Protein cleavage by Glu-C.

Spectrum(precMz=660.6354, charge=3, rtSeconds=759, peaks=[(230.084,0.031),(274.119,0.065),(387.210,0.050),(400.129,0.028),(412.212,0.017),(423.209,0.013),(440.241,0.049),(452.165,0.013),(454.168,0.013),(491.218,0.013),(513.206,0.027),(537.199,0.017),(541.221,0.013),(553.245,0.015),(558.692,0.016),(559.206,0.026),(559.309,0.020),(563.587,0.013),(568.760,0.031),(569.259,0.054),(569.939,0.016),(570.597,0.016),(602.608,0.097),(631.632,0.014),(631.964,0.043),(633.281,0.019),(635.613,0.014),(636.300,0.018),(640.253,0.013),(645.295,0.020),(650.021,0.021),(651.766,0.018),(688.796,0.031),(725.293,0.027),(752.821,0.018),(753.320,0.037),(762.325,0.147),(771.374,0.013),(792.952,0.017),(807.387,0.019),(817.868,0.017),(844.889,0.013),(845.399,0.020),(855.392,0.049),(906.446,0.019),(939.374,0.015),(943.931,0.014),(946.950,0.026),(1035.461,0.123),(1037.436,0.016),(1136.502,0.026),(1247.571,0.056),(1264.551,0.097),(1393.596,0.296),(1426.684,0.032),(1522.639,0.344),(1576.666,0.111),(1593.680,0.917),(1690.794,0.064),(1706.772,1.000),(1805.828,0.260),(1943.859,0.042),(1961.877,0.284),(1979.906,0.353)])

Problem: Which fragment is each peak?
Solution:
1706.772 y_15
1593.680 y_14
1979.906 precursor
1522.639 y_13
1393.596 y_12
1805.828 y_16
1035.461 y_9
1576.666 y_14-NH3
1264.551 y_11
753.320 y_13-NH3^2+
1426.684 b_14-NH3
568.760 y_10^2+
688.796 y_12-NH3^2+
725.293 y_6
1136.502 y_10
946.950 y_17^2+
752.821 y_13-H2O^2+
537.199 y_4
631.632 y_17^3+
844.889 y_15-H2O^2+

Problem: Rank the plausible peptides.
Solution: SSVLAEEQTPNVSTHHDE
Conf.: secure, 99%